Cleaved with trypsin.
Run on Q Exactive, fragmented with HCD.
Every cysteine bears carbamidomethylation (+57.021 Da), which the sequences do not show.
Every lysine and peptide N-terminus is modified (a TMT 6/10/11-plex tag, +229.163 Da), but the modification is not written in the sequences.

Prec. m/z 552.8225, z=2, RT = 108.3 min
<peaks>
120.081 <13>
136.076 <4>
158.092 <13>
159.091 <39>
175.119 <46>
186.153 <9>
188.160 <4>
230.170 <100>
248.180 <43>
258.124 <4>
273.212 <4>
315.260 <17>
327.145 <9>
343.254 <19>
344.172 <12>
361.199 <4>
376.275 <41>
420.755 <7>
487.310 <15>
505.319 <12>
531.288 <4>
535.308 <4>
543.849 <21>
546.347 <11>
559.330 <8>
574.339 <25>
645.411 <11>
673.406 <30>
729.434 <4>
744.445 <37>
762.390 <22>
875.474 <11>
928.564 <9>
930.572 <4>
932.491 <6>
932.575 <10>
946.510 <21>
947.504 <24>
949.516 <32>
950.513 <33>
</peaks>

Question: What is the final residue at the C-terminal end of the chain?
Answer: R = arginine.

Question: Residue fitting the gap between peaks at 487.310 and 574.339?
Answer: The separation is 87.029, consistent with serine (S) at residue mass 87.032.

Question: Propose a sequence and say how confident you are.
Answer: ISGSVAWR [0.99]

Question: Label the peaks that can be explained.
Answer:
230.170 whole tag
175.119 y1
159.091 immonium W
744.445 b6
673.406 b5
574.339 b4
762.390 y7
343.254 b1
315.260 a1
487.310 b3
158.092 y1-17
344.172 y2-17
645.411 a5
546.347 a4
361.199 y2

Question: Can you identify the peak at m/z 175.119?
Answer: m/z 175.119 is labelled y1, which refers to the last residue (R), charge 1+.